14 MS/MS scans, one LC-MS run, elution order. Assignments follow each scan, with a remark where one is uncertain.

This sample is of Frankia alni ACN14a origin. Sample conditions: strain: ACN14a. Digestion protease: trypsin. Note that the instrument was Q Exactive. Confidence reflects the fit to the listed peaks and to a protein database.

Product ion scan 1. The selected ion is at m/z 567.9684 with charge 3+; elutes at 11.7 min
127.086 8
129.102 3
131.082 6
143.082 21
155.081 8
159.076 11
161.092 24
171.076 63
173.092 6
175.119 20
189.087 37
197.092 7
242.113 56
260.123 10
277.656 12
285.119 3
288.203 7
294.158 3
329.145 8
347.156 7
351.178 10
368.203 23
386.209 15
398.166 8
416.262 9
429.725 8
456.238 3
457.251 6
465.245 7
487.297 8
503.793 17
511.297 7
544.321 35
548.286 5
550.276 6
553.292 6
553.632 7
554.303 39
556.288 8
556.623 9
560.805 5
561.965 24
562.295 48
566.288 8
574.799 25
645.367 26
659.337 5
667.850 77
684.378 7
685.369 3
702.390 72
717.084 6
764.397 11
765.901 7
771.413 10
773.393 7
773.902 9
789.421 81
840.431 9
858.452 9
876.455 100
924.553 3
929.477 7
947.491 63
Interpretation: GPGRPGPGTGSARPPGAGR
Confidence: good, 90%
Alternative assignments: nothing close
Neutral mass: 1700.883 Da | Order not shown by the fragments: G1-P2, G3-R4, P5-R13, P15-G18
Fragment matches:
ion	m/z
a2	127.086
b2	155.081
y1	175.119
y6²⁺	277.656
b4-NH3	351.178
b4	368.203
y5	457.251
y6	554.303
precursor-H2O³⁺	561.965
precursor-NH3³⁺	562.295
b13-NH3²⁺	566.288
b13²⁺	574.799
y15²⁺	667.850
b18²⁺	764.397
y17-NH3²⁺	765.901
Probably co-isolated: STASSGTGAQIR, 2+, precursor 568.29. Ions: b2 189.087, b3 260.123, y2 288.203, b4 347.156, y3 416.262, y4 487.297, y5 544.321, y6 645.367, y7 702.390, y8 789.421, y9 876.455, y10 947.491

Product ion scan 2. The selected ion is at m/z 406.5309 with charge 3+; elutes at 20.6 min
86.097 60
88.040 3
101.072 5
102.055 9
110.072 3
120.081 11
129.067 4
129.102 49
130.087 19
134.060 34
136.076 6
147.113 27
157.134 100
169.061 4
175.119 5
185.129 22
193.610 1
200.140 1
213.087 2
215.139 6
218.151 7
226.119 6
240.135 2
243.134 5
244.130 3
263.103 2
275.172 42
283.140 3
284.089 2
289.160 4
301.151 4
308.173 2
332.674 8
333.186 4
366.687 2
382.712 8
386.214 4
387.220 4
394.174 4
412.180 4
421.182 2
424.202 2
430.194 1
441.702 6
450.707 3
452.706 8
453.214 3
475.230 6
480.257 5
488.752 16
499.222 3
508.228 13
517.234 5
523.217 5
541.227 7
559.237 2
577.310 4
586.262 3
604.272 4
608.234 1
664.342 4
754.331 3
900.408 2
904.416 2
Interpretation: ALEWWGDQGR
Confidence: tentative, 60%
Alternative assignments: anything else (tentative, 40%)
Neutral mass: 1216.571 Da
Fragment matches:
ion	m/z
Imm-L/I	86.097
Imm-D	88.040
Imm-Q	101.072
Imm-E	102.055
a2	157.134
y1	175.119
b2	185.129
y7²⁺	452.706
y4	475.230
y8-H2O²⁺	508.228
y8²⁺	517.234
y7	904.416

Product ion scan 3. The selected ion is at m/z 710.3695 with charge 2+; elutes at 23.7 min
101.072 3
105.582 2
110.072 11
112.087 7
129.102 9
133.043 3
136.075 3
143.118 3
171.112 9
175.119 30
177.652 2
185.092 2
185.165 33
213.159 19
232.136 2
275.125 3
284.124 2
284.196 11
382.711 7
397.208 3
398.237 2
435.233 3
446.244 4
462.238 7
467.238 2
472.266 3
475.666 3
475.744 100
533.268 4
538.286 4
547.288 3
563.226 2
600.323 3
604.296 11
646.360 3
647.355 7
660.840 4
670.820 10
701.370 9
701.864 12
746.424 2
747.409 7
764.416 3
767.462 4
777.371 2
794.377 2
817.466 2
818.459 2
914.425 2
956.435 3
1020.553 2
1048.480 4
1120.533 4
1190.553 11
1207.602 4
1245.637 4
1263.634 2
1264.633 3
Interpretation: VIAADGEFQASRR
Confidence: firm, 98%
Alternative assignments: nothing close
Neutral mass: 1418.724 Da | Order not shown by the fragments: A4-D5, G6-E7, F8-R12
Fragment matches:
ion	m/z
Imm-Q	101.072
Imm-R-NH3	112.087
y1	175.119
a2	185.165
b2	213.159
b3	284.196
y6²⁺	382.711
y8-NH3²⁺	467.238
y4-NH3	472.266
y8²⁺	475.744
y5-NH3	600.323
y11²⁺	604.296
y12²⁺	660.840
precursor-H2O²⁺	701.370
precursor-NH3²⁺	701.864
y6	764.416
b9-NH3	914.425
y9-NH3	1048.480
y11-NH3	1190.553
y11	1207.602
b12	1245.637

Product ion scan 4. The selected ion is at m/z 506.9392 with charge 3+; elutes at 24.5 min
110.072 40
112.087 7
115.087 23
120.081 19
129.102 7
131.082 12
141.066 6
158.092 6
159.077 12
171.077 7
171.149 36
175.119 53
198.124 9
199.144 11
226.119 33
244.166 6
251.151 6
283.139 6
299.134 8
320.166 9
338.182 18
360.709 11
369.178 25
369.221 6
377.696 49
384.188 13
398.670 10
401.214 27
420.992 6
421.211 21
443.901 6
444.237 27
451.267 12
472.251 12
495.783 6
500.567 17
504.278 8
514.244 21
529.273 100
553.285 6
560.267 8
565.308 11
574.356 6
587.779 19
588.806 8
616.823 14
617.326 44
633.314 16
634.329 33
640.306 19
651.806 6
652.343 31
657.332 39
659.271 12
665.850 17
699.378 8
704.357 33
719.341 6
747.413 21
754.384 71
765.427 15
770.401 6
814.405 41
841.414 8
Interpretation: VTHLNSLPQGAPER
Confidence: firm, 99%
Alternative assignments: nothing close
Neutral mass: 1517.796 Da | Order not shown by the fragments: V1-H3, P12-E13
Fragment matches:
ion	m/z
Imm-H	110.072
Imm-R-NH3	112.087
y1-NH3	158.092
y1	175.119
internal-PQ-CO	198.124
internal-PQ	226.119
internal-HL	251.151
internal-PQG	283.139
b3	338.182
y7²⁺	377.696
y3-NH3	384.188
y3	401.214
b4	451.267
y4	472.251
y5	529.273
b5	565.308
b6-H2O	634.329
y6-NH3	640.306
b6	652.343
y6	657.332
b7-H2O	747.413
y7	754.384
b7	765.427

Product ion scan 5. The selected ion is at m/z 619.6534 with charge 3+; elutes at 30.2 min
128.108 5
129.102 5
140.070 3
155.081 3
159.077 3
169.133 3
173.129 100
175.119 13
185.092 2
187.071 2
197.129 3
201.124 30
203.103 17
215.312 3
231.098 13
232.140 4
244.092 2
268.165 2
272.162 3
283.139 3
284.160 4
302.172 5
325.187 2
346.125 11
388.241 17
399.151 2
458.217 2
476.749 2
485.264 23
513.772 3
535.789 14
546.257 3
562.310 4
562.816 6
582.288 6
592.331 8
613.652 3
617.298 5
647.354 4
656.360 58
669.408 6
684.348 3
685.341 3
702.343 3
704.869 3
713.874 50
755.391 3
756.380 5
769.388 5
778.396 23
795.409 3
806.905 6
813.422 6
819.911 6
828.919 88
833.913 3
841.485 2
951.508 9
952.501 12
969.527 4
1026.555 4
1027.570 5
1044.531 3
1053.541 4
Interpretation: TVTEDAGLTPVAGAADGRR
Confidence: firm, 99%
Alternative assignments: nothing close
Neutral mass: 1855.938 Da | Order not shown by the fragments: T1-V2, A6-G7, P10-D16, G17-R18
Fragment matches:
ion	m/z
internal-DA-CO	159.077
internal-PV-CO	169.133
a2	173.129
y1	175.119
internal-DA	187.071
internal-PV	197.129
b2	201.124
internal-TE-CO	203.103
internal-TE	231.098
internal-DAG	244.092
internal-PVA	268.165
internal-GLT	272.162
b3-H2O	284.160
b3	302.172
internal-PVAG	325.187
internal-TED	346.125
y3	388.241
y10-NH3²⁺	476.749
y10²⁺	485.264
y11²⁺	535.789
y12²⁺	592.331
precursor-H2O³⁺	613.652
y14-H2O²⁺	647.354
y14²⁺	656.360
y7-H2O	684.348
y7-NH3	685.341
y15-H2O²⁺	704.869
y15²⁺	713.874
y8-H2O	755.391
y8-NH3	756.380
y16²⁺	778.396
y17-H2O²⁺	819.911
y17²⁺	828.919
y10-H2O	951.508
y10-NH3	952.501
y10	969.527
y11-NH3	1053.541

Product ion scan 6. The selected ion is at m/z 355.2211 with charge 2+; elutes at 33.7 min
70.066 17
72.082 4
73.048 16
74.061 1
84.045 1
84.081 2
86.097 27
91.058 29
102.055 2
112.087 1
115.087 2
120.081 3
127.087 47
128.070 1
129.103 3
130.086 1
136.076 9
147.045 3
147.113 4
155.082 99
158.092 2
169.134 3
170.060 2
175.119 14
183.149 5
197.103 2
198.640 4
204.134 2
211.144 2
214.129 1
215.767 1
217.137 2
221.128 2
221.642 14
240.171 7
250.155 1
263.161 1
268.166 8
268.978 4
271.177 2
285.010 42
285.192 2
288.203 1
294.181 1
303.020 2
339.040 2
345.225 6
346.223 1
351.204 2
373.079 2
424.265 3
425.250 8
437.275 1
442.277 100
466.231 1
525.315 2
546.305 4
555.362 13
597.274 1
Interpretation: GPLPGLR
Confidence: firm, 99%
Alternative assignments: nothing close
Neutral mass: 708.428 Da | Order not shown by the fragments: G1-P2
Fragment matches:
ion	m/z
Imm-P	70.066
Imm-L/I	86.097
Imm-R-NH3	112.087
a2	127.087
b2	155.082
y1-NH3	158.092
y1	175.119
internal-PL-CO	183.149
internal-PL	211.144
y4²⁺	221.642
a3	240.171
b3-H2O	250.155
b3	268.166
y2-NH3	271.177
y2	288.203
y3	345.225
y4-H2O	424.265
y4-NH3	425.250
y4	442.277
y5	555.362

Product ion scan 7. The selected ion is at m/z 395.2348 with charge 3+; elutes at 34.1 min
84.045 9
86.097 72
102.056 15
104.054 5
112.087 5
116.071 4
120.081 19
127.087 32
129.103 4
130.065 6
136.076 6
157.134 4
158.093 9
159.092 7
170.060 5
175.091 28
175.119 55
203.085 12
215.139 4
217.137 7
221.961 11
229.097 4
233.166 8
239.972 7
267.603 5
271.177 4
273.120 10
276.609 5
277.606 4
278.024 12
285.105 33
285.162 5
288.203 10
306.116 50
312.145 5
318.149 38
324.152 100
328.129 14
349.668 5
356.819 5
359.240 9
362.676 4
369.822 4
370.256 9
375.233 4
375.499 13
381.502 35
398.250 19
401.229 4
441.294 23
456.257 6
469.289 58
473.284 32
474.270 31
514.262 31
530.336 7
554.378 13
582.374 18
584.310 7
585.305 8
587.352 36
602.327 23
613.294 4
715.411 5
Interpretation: RGALALENALR
Confidence: firm, 99%
Alternative assignments: nothing close
Neutral mass: 1182.683 Da | Order not shown by the fragments: R1-L4
Fragment matches:
ion	m/z
Imm-E-H2O	84.045
Imm-L/I	86.097
Imm-E	102.056
Imm-R-NH3	112.087
y1-NH3	158.093
y1	175.119
y2-NH3	271.177
y2	288.203
y3	359.240
a4	370.256
b4	398.250
a5	441.294
y4-NH3	456.257
b5	469.289
y4	473.284
a6	554.378
b6	582.374
y5-H2O	584.310
y5-NH3	585.305
y5	602.327
y6	715.411

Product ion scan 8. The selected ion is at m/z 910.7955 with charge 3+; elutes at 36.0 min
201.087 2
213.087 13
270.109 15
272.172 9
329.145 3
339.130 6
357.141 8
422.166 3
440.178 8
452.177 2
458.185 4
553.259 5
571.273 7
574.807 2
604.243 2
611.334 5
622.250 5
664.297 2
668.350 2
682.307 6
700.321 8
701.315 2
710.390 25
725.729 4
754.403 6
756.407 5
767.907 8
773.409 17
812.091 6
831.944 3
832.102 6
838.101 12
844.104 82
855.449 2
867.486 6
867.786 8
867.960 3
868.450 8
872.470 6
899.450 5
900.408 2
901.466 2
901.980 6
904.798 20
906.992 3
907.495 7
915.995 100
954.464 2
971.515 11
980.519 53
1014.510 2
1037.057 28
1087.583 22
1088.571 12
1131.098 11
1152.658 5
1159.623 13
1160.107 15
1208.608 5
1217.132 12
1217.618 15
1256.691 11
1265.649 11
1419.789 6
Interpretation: EAPDGSTIEPAKDGTIYITAGSAGRPR
Confidence: firm, 99%
Alternative assignments: nothing close
Neutral mass: 2729.365 Da | Order not shown by the fragments: D4-G5, P10-A11, G14-I16, Y17-I18, T19-R25, P26-R27
Fragment matches:
ion	m/z
b2	201.087
internal-PD	213.087
internal-PDG	270.109
y2	272.172
internal-PDGS	357.141
b5-H2O	452.177
internal-PDGST	458.185
internal-PDGSTI	571.273
y11²⁺	574.807
y14²⁺	710.390
y8-NH3	754.403
y15²⁺	767.907
y16²⁺	831.944
y25³⁺	844.104
y9-NH3	855.449
y26³⁺	867.786
y9	872.470
precursor-H2O³⁺	904.798
y18-H2O²⁺	906.992
y18²⁺	915.995
y19-H2O²⁺	971.515
y19²⁺	980.519
y20²⁺	1037.057
y21²⁺	1087.583
y22²⁺	1131.098
y24-NH3²⁺	1208.608
y24²⁺	1217.132
y25²⁺	1265.649

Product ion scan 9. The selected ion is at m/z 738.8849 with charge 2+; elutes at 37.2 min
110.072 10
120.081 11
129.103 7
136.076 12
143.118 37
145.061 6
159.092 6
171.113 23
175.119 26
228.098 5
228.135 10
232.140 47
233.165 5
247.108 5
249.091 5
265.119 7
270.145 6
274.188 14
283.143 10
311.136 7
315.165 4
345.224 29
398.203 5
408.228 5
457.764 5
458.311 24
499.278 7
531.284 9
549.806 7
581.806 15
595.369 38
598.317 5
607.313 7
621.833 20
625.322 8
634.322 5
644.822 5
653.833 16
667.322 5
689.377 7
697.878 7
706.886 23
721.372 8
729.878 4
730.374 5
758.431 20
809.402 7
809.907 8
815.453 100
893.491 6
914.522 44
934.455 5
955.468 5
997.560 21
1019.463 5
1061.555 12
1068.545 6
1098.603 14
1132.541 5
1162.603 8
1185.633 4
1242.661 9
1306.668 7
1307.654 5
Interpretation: GLGSTM[Oxidation]VGYHLIGR
Confidence: firm, 99%
Alternative assignments: nothing close
Neutral mass: 1475.755 Da | Order not shown by the fragments: G1-L2
Fragment matches:
ion	m/z
Imm-H	110.072
Imm-Y	136.076
a2	143.118
internal-GS	145.061
b2	171.113
y1	175.119
b3	228.135
y2	232.140
internal-TM[Oxidation]	249.091
b4	315.165
y3	345.224
b5-H2O	398.203
y7²⁺	408.228
y8²⁺	457.764
y4	458.311
y9²⁺	531.284
y10-CH4SO²⁺	549.806
y10²⁺	581.806
y5	595.369
b7-CH4SO	598.317
y12-CH4SO²⁺	621.833
y11²⁺	625.322
y12-H2O²⁺	644.822
y12²⁺	653.833
precursor-CH4SO²⁺	706.886
precursor-H2O²⁺	729.878
precursor-NH3²⁺	730.374
y6	758.431
y7	815.453
y8	914.522
b10-CH4SO	955.468
y9-CH4SO	997.560
b10	1019.463
y9	1061.555
b11-CH4SO	1068.545
y10-CH4SO	1098.603
b11	1132.541
y10	1162.603
y11-CH4SO	1185.633
y12-CH4SO	1242.661
y12	1306.668

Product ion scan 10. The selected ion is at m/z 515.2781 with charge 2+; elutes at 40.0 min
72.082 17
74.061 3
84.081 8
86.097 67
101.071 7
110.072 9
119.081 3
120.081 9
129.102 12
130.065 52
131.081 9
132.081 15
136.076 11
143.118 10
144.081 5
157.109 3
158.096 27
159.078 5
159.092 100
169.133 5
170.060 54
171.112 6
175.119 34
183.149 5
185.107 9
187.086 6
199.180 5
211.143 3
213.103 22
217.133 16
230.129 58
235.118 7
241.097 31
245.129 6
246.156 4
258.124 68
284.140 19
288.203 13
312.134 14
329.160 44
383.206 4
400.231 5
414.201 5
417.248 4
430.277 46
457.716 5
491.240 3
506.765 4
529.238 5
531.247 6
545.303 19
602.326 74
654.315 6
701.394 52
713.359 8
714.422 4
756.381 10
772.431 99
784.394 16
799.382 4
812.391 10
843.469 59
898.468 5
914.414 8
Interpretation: WAAVGDALAR
Confidence: firm, 99%
Alternative assignments: nothing close
Neutral mass: 1028.542 Da | Order not shown by the fragments: A7-L8
Fragment matches:
ion	m/z
Imm-V	72.082
Imm-L/I	86.097
internal-AV-CO	143.118
y1-H2O	157.109
Imm-W	159.092
internal-AV	171.112
y1	175.119
a2	230.129
y2	246.156
b2	258.124
b3	329.160
y4	430.277
precursor-NH3²⁺	506.765
y5	545.303
y6	602.326
y7	701.394
y8	772.431
b8	784.394
y9	843.469

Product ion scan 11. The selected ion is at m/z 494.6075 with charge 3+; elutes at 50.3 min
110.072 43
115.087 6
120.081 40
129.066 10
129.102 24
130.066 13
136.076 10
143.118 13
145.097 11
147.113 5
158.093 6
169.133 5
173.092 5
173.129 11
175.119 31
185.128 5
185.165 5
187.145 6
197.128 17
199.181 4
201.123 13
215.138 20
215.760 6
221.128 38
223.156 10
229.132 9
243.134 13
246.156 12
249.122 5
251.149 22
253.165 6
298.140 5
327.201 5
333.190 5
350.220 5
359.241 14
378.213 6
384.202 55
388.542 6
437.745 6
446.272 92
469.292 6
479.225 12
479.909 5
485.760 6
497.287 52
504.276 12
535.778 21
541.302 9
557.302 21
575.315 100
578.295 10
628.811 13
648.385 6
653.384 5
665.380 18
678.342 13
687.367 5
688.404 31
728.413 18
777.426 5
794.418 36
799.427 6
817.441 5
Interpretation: FVHLPAELESLRA
Confidence: firm, 99%
Alternative assignments: nothing close
Neutral mass: 1480.801 Da | Order not shown by the fragments: F1-H3, P5-A6, R12-A13
Fragment matches:
ion	m/z
Imm-H	110.072
Imm-F	120.081
internal-SL-CO	173.129
internal-SL	201.123
internal-EL-CO	215.138
internal-HL-CO	223.156
b2-H2O	229.132
internal-EL	243.134
y2	246.156
internal-HL	251.149
internal-PAE	298.140
b6²⁺	333.190
internal-VHL	350.220
y3	359.241
b3	384.202
y4	446.272
a4	469.292
b4	497.287
y10-NH3²⁺	541.302
y5-H2O	557.302
y5	575.315
b6	665.380
y6	688.404
b7	794.418
y7-H2O	799.427
y7	817.441

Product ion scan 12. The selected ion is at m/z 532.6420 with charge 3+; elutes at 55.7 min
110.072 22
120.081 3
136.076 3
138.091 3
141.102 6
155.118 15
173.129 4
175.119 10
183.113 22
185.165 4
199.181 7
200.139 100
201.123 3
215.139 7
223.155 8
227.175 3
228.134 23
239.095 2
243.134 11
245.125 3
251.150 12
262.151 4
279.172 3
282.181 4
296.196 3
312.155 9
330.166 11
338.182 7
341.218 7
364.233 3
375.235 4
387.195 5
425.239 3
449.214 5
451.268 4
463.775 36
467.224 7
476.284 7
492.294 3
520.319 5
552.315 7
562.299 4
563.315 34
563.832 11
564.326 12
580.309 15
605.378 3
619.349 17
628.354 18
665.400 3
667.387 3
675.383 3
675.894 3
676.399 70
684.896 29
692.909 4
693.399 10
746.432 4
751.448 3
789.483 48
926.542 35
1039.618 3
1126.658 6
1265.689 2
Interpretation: NLLESIHILSTISR
Confidence: firm, 99%
Alternative assignments: nothing close
Neutral mass: 1594.904 Da | Order not shown by the fragments: N1-L2
Fragment matches:
ion	m/z
Imm-H	110.072
internal-SI-CO	173.129
y1	175.119
internal-SI-H2O	183.113
internal-LL-CO	199.181
a2	200.139
internal-SI	201.123
internal-TI	215.139
internal-IH-CO	223.155
internal-LL	227.175
b2	228.134
internal-LE	243.134
y2-NH3	245.125
internal-IH	251.150
y2	262.151
internal-LES-H2O	312.155
internal-LES	330.166
internal-SIH	338.182
b3	341.218
internal-IHI	364.233
y3	375.235
internal-SIHI	451.268
y8²⁺	463.775
internal-ESIH	467.224
y4	476.284
y9²⁺	520.319
y5	563.315
y10²⁺	563.832
y11-H2O²⁺	619.349
y11²⁺	628.354
y12-H2O²⁺	675.894
y6	676.399
y12²⁺	684.896
y7	789.483
y8	926.542
y9	1039.618
y10	1126.658

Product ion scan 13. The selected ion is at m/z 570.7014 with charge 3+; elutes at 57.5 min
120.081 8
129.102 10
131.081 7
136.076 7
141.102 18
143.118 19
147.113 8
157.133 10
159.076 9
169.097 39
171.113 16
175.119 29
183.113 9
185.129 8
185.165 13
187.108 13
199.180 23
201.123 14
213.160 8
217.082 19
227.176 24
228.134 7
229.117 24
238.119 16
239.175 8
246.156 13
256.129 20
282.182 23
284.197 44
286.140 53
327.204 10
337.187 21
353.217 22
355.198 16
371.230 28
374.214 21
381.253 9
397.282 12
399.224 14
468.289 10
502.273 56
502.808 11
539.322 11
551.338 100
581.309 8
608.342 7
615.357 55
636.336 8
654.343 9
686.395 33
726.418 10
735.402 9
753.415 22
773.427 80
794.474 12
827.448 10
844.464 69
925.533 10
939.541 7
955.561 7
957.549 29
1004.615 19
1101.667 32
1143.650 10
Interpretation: IGLIIVPPIAYAITKK
Confidence: good, 90%
Alternative assignments: nothing close
Neutral mass: 1709.082 Da | Order not shown by the fragments: I1-G2, I5-V6, P8-I9, A10-K15
Fragment matches:
ion	m/z
y1-H2O	129.102
Imm-Y	136.076
a2	143.118
y1	147.113
b2	171.113
internal-PIA	282.182
b3	284.197
y6-H2O²⁺	353.217
b4	397.282
y9²⁺	502.808
y10²⁺	551.338
y7	794.474
y9	1004.615
y10	1101.667
Probably co-isolated: LDGIPASVLASALQQAR, 3+, precursor 570.66. Ions: y1 175.119, b2 229.117, y2 246.156, b3 286.140, y3 374.214, b4 399.224, y4 502.273, y5 615.357, b7 654.343, y6 686.395, b8 753.415, y7 773.427, y8 844.464, y9 957.549, y11 1143.650

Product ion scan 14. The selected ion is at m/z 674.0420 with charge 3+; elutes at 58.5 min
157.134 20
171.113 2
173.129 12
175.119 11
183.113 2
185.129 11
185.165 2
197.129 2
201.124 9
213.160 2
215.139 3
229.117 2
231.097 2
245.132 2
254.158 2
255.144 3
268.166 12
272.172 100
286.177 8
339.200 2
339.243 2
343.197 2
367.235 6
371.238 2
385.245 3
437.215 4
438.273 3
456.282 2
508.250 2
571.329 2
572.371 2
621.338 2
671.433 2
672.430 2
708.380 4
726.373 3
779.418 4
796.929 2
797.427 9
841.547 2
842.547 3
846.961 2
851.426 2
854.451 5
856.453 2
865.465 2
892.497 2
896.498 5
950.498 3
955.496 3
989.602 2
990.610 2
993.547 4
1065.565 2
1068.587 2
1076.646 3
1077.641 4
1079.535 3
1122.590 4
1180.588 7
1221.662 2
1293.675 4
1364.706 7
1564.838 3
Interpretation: AITVALTEVETLAHLADPR
Confidence: firm, 99%
Alternative assignments: nothing close
Neutral mass: 2019.104 Da | Order not shown by the fragments: A1-I2, T7-E8, H14-D17
Fragment matches:
ion	m/z
a2	157.134
internal-VA	171.113
internal-TV-CO	173.129
y1	175.119
internal-TV-H2O	183.113
b2	185.129
internal-IT-H2O	197.129
internal-TV	201.124
internal-IT	215.139
internal-EV	229.117
internal-TE	231.097
y2-NH3	255.144
b3-H2O	268.166
y2	272.172
b3	286.177
b4-H2O	367.235
b4	385.245
internal-HLAD	437.215
b5-H2O	438.273
b5	456.282
y6	708.380
y13²⁺	726.373
y7	779.418
y8	892.497
y9	993.547
y10	1122.590
y11	1221.662
y14	1564.838